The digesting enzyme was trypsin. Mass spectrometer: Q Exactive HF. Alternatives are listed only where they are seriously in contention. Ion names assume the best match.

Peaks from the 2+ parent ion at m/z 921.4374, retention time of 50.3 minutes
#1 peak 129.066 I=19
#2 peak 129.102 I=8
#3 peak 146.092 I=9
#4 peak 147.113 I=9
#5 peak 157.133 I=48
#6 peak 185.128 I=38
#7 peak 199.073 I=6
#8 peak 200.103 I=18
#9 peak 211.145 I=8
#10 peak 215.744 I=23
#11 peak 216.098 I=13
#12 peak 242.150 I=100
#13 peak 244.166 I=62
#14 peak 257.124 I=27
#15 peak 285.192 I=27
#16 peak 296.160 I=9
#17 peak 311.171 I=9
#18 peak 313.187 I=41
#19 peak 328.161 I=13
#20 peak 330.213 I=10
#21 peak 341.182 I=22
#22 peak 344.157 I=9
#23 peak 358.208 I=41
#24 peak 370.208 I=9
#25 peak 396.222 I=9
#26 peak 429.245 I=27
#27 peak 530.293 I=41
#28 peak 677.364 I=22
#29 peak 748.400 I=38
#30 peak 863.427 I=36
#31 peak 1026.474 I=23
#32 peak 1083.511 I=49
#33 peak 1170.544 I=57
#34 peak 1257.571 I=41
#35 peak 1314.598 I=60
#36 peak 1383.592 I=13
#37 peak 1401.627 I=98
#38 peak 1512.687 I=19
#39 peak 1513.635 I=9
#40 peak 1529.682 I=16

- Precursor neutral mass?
  1840.860 Da, the result of (m/z minus 1.00728) times 2.

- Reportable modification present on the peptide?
  No modifications to list.

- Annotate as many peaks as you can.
  147.113 y1, 244.166 y2, 358.208 y3, 429.245 y4, 530.293 y5, 677.364 y6, 748.400 y7, 863.427 y8, 1083.511 y10, 1170.544 y11, 1257.571 y12, 1314.598 y13, 1401.627 y14, 1529.682 y15, 185.128 b2, 242.150 b3, 313.187 b4, 129.102 y1-H2O, 341.182 y3-NH3, 157.133 a2, 285.192 a4, 129.066 internal GA, 200.103 internal AQ, 216.098 internal QS, 257.124 internal GAQ, 344.157 internal GAQS, 370.208 internal LGAQ

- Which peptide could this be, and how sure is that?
  ALGAQSGSSGYDAFTANPK
Posterior probability: 0.99

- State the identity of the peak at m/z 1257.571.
  That's y12 at m/z 1257.571, in other words the last 12 residues (SSGYDAFTANPK), charge 1+.

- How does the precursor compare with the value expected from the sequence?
  The calculated m/z equals 921.4369; accordingly, the error equals +0.6 ppm.